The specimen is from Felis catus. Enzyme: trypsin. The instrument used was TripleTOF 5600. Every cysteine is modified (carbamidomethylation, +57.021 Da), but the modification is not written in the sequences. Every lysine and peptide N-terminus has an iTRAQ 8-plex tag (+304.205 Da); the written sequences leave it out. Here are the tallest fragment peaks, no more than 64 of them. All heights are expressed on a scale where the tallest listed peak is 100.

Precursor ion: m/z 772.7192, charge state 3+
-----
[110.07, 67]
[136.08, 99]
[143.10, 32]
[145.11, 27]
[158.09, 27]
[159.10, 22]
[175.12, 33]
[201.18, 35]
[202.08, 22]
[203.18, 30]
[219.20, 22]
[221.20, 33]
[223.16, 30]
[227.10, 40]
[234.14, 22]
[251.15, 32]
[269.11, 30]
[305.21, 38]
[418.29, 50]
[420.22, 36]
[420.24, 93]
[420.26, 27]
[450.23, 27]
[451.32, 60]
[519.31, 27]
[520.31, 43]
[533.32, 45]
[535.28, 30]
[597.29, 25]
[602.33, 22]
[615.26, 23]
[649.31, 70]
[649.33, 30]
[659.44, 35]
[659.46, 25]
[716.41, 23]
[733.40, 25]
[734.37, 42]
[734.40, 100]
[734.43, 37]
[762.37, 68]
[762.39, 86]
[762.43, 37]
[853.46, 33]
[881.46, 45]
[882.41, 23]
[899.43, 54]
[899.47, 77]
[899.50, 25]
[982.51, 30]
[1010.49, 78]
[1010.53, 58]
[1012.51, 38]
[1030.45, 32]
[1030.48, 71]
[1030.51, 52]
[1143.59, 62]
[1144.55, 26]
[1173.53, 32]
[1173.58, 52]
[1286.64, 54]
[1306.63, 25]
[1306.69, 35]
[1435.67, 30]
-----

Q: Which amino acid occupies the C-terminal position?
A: Arginine, symbol R.

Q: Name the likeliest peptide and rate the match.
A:
#1 DISNFEYLMHLNTMAGR: high, 99%

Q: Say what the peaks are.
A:
110.07  imm H
136.08  imm Y
175.12  y1
202.08  int(SN)
223.16  int(HL-CO)
251.15  int(HL)
269.11  int(MH)
305.21  intact tag
420.24  b1
450.23  y8++
533.32  b2
649.31  y6
734.40  b4
762.39  y7
853.46  a5
881.46  b5
882.41  y8-NH3
899.47  y8
982.51  a6
1010.49  b6
1030.48  y9
1143.59  y10
1173.58  b7
1286.64  b8
1306.63  y11
1435.67  y12

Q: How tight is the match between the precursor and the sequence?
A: m/z calculated: 772.7188. Resulting error: +0.5 ppm.

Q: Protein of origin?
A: WDFY family member 4 (WDFY4, A0ABI7WG71), residues 2548 to 2564.

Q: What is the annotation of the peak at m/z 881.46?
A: You are looking at b5 at m/z 881.46, which corresponds to the first 5 residues (DISNF), charge 1+.